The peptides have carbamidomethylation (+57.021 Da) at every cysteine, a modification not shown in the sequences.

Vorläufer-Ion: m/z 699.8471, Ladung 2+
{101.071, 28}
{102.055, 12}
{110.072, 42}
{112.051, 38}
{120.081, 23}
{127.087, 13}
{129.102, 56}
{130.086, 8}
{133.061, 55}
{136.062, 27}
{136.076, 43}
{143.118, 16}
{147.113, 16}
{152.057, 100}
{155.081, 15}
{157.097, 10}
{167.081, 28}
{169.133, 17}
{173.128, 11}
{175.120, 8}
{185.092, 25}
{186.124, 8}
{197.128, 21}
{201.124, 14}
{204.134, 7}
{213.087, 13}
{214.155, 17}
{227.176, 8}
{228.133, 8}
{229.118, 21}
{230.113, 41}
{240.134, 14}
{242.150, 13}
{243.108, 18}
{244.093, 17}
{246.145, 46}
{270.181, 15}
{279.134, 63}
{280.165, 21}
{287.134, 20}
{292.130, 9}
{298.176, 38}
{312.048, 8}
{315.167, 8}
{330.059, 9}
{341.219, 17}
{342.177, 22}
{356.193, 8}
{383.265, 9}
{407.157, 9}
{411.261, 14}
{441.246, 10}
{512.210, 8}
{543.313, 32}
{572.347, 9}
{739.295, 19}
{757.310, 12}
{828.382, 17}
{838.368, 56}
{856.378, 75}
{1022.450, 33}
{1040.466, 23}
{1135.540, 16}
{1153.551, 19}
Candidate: GTEHSGSTVPSILN
P(correct): 0.90
Modified residues: none | Formula: C58H95N17O23 | Theoretical neutral mass: 1397.6787 Da | Error: +0.7 ppm | Explained intensity: 40% | Bonds covered: 6 of 13 | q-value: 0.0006 | Source protein: V-type proton ATPase 116 kDa subunit a 1 (Atp6v0a1, Q9Z1G4) | Protein positions: 347-360 | Protein's organism: Mus musculus | Residues the ladder does not order: G1-S5, G6-T8, P10-S11
Annotated peaks: immonium E 102.055, immonium H 110.072, y1 133.061, y2-H2O 228.133, y2-NH3 229.118, y2 246.145, internal TVP-H2O 280.165, internal TVP 298.176, y3-H2O 341.219, internal PSIL 411.261, b5 512.210, y5 543.313, b8-H2O 739.295, b8 757.310, a9 828.382, b9-H2O 838.368, b9 856.378, b11-H2O 1022.450, b11 1040.466, b12-H2O 1135.540, b12 1153.551

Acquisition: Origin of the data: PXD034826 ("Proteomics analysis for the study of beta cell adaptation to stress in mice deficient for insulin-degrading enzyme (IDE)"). The sample comes from Mus musculus. Experimental condition: strain: NOD; material: pancreatic islets. Protease: trypsin. These spectra were measured on timsTOF. Note that fragments of known charge are reported as if singly charged.